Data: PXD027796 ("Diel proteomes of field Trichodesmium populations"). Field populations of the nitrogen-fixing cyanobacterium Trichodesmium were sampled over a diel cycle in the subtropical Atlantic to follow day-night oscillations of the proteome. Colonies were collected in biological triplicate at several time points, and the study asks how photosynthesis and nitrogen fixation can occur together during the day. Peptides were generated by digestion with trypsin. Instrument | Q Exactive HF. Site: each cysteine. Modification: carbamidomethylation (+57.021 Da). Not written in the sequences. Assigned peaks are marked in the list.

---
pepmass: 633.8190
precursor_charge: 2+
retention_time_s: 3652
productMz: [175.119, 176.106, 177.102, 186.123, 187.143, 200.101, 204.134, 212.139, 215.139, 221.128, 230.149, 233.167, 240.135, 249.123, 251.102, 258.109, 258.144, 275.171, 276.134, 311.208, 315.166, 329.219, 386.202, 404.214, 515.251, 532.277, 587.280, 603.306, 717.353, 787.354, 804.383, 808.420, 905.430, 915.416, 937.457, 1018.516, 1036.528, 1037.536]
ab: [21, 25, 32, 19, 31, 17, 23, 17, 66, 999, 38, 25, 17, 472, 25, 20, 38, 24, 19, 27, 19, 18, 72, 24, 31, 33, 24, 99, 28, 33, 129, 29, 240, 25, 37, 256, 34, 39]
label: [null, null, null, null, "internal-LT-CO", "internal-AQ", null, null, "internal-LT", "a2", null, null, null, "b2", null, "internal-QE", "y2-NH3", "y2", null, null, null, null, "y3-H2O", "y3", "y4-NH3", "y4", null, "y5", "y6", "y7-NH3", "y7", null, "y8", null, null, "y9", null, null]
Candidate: TFLTSNAQEQK
Certainty: 99%
Not ruled out: none
PTMs: none; Formula: C54H87N15O20; Monoisotopic mass: 1265.6252 Da; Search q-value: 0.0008; Observed mass: 1265.623 Da